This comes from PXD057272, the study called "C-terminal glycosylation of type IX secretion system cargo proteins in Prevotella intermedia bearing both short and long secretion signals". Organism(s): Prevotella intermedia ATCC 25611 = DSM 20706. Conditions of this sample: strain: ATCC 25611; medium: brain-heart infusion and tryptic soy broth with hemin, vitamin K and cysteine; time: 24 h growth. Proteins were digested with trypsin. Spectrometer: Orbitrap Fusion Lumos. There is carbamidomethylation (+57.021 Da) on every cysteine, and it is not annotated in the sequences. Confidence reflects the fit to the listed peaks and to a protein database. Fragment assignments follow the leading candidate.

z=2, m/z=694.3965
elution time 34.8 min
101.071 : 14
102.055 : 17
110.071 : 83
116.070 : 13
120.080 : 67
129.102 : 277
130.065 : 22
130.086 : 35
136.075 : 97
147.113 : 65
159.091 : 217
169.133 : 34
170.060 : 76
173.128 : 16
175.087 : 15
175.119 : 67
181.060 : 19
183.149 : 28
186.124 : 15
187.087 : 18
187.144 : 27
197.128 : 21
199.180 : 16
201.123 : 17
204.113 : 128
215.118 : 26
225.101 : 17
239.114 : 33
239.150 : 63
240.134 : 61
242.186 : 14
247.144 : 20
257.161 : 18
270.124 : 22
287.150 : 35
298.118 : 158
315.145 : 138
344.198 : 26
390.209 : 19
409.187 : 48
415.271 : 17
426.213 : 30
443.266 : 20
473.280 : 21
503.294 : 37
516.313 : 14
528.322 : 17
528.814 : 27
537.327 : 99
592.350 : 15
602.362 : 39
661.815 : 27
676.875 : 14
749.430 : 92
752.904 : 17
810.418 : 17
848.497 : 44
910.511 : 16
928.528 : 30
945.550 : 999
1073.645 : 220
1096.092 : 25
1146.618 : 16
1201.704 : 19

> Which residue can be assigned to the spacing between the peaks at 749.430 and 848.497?
A gap of 99.067 fits valine (V), residue mass 99.068.

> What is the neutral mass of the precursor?
That works out to 1386.778 Da: (m/z − 1.00728) × 2.

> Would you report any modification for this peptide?
None to report.

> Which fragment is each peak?
175.119 y1, 390.209 y3, 503.294 y4, 602.362 y5, 749.430 y6, 848.497 y7, 945.550 y8, 473.280 y8²⁺, 1073.645 y9, 537.327 y9²⁺, 1201.704 y10, 315.145 b2, 928.528 y8-NH3, 528.322 y9-H2O²⁺, 528.814 y9-NH3²⁺, 592.350 y10-H2O²⁺, 298.118 b2-NH3, 426.213 b3-NH3, 287.150 a2, 169.133 int. PV-CO, 197.128 int. PV, 247.144 int. VF, 257.161 int. QK, 344.198 int. PVF, 443.266 int. PVFV, 101.071 imm(Q), 120.080 imm(F), 159.091 imm(W)

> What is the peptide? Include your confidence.
WQKPVFVLTNR (99%)

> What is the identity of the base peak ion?
The annotation at m/z 945.550 is y8, which stands for the last 8 residues (PVFVLTNR), charge 1+.

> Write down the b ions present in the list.
b2.

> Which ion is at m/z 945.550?
m/z 945.550, ion y8, the last 8 residues (PVFVLTNR), charge 1+.